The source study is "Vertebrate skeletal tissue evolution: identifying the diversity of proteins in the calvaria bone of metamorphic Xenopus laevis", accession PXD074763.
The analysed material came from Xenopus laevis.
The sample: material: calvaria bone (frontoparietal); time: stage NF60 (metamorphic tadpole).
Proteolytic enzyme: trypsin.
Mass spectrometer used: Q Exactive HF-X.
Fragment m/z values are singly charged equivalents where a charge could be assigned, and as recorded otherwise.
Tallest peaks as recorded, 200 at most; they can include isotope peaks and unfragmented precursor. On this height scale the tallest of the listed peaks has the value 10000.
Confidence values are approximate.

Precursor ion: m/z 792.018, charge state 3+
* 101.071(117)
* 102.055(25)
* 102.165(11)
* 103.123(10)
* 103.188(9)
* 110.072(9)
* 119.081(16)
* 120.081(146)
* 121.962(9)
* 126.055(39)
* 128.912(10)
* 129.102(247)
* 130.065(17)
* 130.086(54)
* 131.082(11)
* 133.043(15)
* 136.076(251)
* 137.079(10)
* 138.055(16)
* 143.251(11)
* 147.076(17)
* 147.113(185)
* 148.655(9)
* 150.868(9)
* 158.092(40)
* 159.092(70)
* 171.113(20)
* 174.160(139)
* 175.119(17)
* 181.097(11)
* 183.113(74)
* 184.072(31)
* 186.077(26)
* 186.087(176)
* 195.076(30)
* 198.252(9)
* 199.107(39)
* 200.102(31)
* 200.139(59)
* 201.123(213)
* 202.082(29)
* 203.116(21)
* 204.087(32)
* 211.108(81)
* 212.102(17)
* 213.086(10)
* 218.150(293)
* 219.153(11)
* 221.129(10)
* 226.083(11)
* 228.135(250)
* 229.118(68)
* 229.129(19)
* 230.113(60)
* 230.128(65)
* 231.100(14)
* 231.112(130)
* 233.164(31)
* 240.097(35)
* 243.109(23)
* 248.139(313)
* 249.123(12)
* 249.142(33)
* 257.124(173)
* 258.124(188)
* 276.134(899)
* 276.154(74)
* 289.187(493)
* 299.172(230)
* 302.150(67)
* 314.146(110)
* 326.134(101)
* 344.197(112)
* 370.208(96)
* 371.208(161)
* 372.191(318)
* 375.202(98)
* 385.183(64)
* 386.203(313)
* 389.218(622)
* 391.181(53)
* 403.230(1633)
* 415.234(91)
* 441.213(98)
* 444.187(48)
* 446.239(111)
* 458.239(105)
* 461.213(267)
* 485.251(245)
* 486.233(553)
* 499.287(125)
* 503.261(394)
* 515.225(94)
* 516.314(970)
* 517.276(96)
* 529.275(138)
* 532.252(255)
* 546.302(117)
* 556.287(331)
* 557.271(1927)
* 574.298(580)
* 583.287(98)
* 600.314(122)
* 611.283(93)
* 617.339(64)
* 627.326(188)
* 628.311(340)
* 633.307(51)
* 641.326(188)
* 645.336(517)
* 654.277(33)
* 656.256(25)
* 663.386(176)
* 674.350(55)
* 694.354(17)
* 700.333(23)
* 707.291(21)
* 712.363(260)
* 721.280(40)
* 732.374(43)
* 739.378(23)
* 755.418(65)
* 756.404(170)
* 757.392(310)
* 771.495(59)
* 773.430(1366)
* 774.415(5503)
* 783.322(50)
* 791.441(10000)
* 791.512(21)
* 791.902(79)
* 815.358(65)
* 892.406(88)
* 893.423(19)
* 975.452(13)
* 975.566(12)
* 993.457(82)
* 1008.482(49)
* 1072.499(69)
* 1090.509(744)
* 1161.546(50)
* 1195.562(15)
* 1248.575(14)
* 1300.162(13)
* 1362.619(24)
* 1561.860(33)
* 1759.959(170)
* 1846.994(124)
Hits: {"EVDYFETQNSAPTC(+57.02)VEIDEK": "90%"}
PTMs: carbamidomethylation on C14; Chemical formula: C101H152N24O40S; Explained intensity: 8%; Protein match: Olfactomedin-like protein 3 isoform X1 (olfml3.S, A0A1L8H6G3); Organism: Xenopus laevis; Measured neutral mass: 2373.032 Da
Ions assigned:
101.071,imm. Q
102.055,a1
120.081,imm. F
129.102,y1-H2O
130.086,y1-NH3
133.043,imm. C(cam)
136.076,imm. Y
137.079,imm. Y+i
147.113,y1
201.123,a2
211.108,b2-H2O
229.118,b2
276.154,y2
326.134,b3-H2O
391.181,y3
633.307,y5
654.277,b5
732.374,y6
783.322,b6
892.406,y7
975.452,y8-H2O
993.457,y8
1072.499,y9-H2O
1090.509,y9
1161.546,y10
1248.575,y11
1362.619,y12